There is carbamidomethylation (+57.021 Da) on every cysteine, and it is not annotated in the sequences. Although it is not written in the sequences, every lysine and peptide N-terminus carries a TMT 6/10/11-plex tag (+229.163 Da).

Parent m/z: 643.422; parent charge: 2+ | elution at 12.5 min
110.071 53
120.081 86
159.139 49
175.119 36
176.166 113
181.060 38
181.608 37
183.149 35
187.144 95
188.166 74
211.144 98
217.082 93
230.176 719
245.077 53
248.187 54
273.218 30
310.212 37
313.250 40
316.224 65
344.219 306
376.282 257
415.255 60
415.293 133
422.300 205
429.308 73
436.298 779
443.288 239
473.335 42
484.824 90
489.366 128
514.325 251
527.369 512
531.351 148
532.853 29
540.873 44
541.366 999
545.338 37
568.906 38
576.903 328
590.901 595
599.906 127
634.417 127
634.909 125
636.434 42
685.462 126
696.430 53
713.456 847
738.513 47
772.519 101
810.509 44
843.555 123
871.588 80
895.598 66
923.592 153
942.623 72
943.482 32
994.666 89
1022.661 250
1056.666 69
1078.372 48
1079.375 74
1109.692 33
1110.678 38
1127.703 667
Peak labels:
- y4, 415.255
- y5, 772.519
- y6, 843.555
- y7, 942.623
- b1, 344.219
- b2, 443.288
- b3, 514.325
- b4, 871.588
- b4²⁺, 436.298
- b5²⁺, 484.824
- b6²⁺, 541.366
- b7²⁺, 590.901
- b6-NH3²⁺, 532.853
- a1, 316.224
- a2, 415.293
- p-H2O²⁺, 634.417
- p-NH3²⁺, 634.909
Likeliest peptide: NVAKPLVS
Conf.: near certain
Modified residues: only the fixed ones
Calculated monoisotopic mass: 1284.8171 Da
Explained intensity: 40%
Backbone bonds with an ion: 7 of 7
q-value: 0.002
Protein: Glucose-1-phosphatase (agp, P19926)

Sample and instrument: Origin (species): Escherichia coli. Experimental condition: strain: DH5-alpha; material: cell lysate digest; medium: LB broth. Digestion was done with trypsin. Fragmentation by HCD; spectra measured on Orbitrap Fusion.